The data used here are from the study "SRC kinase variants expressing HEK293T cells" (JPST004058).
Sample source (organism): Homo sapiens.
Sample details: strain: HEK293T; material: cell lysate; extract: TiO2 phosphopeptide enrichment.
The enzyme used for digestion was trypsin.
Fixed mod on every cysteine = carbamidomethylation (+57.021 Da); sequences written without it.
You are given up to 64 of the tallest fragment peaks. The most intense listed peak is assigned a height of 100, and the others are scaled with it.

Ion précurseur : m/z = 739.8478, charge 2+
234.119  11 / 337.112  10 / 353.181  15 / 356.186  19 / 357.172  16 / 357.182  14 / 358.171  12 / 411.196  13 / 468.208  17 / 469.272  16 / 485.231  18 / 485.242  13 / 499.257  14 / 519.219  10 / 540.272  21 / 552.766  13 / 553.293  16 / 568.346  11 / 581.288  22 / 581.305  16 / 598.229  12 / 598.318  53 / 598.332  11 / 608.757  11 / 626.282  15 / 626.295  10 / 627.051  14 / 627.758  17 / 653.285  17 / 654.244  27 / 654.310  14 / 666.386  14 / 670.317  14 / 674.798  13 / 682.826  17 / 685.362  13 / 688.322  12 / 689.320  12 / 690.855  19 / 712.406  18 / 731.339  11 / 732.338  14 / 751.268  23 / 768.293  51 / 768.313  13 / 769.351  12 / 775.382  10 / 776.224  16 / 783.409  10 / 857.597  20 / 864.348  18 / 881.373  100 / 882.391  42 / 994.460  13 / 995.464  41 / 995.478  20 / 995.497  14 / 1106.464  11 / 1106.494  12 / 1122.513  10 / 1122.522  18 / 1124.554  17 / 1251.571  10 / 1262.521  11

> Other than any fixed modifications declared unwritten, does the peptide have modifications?
Yes, phosphorylation on S11.

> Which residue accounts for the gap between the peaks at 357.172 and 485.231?
The gap amounts to 128.059; the matching residue is glutamine (Q) at residue mass 128.059.

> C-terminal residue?
That is lysine (K).

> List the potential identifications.
NLEQILNGGES[Phospho]PK
Confidence: confident, 99%
Next best: none found

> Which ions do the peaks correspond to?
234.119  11 unassigned / 337.112  10 unassigned / 353.181  15 unassigned / 356.186  19 unassigned / 357.172  16 b3 / 357.182  14 unassigned / 358.171  12 unassigned / 411.196  13 unassigned / 468.208  17 b4-NH3 / 469.272  16 int(QILN) / 485.231  18 b4 / 485.242  13 unassigned / 499.257  14 y5-H3PO4 / 519.219  10 unassigned / 540.272  21 unassigned / 552.766  13 y10-H2O²⁺ / 553.293  16 unassigned / 568.346  11 unassigned / 581.288  22 b5-NH3 / 581.305  16 unassigned / 598.229  12 unassigned / 598.318  53 b5 / 598.332  11 unassigned / 608.757  11 unassigned / 626.282  15 y11²⁺ / 626.295  10 unassigned / 627.051  14 unassigned / 627.758  17 unassigned / 653.285  17 unassigned / 654.244  27 y6 / 654.310  14 unassigned / 666.386  14 unassigned / 670.317  14 y7-H3PO4 / 674.798  13 unassigned / 682.826  17 y12²⁺ / 685.362  13 unassigned / 688.322  12 unassigned / 689.320  12 unassigned / 690.855  19 prec-H3PO4²⁺ / 712.406  18 unassigned / 731.339  11 prec-NH3²⁺ / 732.338  14 unassigned / 751.268  23 y7-NH3 / 768.293  51 y7 / 768.313  13 unassigned / 769.351  12 unassigned / 775.382  10 unassigned / 776.224  16 unassigned / 783.409  10 y8-H3PO4 / 857.597  20 unassigned / 864.348  18 y8-NH3 / 881.373  100 y8 / 882.391  42 unassigned / 994.460  13 y9 / 995.464  41 unassigned / 995.478  20 unassigned / 995.497  14 unassigned / 1106.464  11 unassigned / 1106.494  12 unassigned / 1122.513  10 unassigned / 1122.522  18 y10 / 1124.554  17 unassigned / 1251.571  10 y11 / 1262.521  11 unassigned

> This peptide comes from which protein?
Striatin-3 (STRN3, Q13033), residues 219 to 231.

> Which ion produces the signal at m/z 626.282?
It is y11²⁺ at m/z 626.282: the last 11 residues (EQILNGGESPK), charge 2+.

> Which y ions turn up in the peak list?
y6, y7, y8, y9, y10, y11 and y12.

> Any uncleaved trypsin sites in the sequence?
Zero.